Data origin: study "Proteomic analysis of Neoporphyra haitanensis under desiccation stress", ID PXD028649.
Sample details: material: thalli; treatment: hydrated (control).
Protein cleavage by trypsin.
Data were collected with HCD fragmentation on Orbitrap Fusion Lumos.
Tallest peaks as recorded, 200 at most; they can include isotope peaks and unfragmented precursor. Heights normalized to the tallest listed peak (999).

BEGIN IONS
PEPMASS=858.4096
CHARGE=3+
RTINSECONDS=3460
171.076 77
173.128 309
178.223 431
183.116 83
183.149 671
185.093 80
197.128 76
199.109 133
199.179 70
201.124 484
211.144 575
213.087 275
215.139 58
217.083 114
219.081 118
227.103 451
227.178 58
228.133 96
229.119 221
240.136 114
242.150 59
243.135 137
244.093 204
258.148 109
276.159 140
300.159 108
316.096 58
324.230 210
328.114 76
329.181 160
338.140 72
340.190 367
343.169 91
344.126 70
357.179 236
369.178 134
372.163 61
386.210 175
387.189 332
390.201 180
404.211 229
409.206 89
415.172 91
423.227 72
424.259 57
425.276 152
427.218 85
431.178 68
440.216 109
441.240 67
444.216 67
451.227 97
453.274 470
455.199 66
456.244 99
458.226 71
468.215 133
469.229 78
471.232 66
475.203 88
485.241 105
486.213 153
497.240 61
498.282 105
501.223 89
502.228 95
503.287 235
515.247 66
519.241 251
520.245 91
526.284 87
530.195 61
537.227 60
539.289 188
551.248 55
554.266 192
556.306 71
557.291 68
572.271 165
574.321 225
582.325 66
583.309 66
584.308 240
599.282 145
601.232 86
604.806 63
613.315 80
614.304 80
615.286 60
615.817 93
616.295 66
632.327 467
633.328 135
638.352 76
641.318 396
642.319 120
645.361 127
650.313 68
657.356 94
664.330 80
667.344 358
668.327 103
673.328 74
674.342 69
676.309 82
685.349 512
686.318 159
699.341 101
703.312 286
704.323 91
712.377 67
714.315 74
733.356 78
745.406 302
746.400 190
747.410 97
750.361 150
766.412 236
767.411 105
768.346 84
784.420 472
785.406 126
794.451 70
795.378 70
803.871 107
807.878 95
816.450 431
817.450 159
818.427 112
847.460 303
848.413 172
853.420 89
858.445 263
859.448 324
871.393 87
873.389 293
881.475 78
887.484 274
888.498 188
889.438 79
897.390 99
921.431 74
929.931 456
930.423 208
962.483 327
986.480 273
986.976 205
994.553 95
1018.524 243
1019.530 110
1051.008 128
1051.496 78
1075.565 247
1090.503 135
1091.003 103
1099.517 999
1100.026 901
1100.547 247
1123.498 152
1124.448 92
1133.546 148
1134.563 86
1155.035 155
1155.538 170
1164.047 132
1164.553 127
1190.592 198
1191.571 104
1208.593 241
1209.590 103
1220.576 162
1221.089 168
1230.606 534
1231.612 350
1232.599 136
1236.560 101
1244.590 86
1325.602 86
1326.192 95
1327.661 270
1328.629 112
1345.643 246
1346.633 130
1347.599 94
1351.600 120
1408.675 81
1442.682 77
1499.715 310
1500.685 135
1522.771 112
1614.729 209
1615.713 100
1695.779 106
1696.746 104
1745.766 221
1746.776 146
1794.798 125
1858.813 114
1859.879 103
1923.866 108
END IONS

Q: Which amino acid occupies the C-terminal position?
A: Residue: lysine (K).

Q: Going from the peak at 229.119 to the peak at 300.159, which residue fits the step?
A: The peaks are 71.040 apart, matching alanine (A) with residue mass 71.037.

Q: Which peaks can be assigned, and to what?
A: 201.124 [a2], 229.119 [b2], 258.148 [y2-H2O], 276.159 [y2], 300.159 [b3], 328.114 [int. DPD], 344.126 [int. PDM], 357.179 [int. IEN], 369.178 [b4-H2O], 387.189 [b4], 390.201 [y3], 427.218 [int. PLSE], 431.178 [int. SEVD], 501.223 [y4-H2O], 519.241 [y4], 520.245 [y4 isotope], 615.817 [y11^2], 632.327 [y5], 633.328 [y5 isotope], 641.318 [int. PLSEVD], 642.319 [int. PLSEVD isotope], 673.328 [y12^2], 703.312 [b7], 745.406 [y6], 816.450 [y7], 817.450 [y7 isotope], 887.484 [y8], 962.483 [y18-H2O^2], 1018.524 [y9], 1019.530 [y9 isotope], 1133.546 [y10], 1164.047 [y22-H2O^2], 1164.553 [y22-H2O^2 isotope], 1220.576 [y23-H2O^2], 1230.606 [y11], 1231.612 [y11 isotope], 1325.602 [b13-H2O], 1328.629 [y12-NH3], 1345.643 [y12], 1923.866 [b19-H2O]

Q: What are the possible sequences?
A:
* DIASMNAPLSEVDPDMAAIIENEK - 0.99
Apparently also in the isolation window: TVQDAGLVPIIEPEILMDGDHDIDTTAAVQEK, 4+, precursor 859.18. Ions: 329.181 [b3], 503.287 [y4], 515.247 [b5], 572.271 [b6], 574.321 [y5], 645.361 [y6], 685.349 [b7], 784.420 [b8], 847.460 [y8], 881.475 [b9], 1075.565 [y10], 1190.592 [y11], 1327.661 [y12], 1442.682 [y13], 1614.729 [y15], 1745.766 [y16]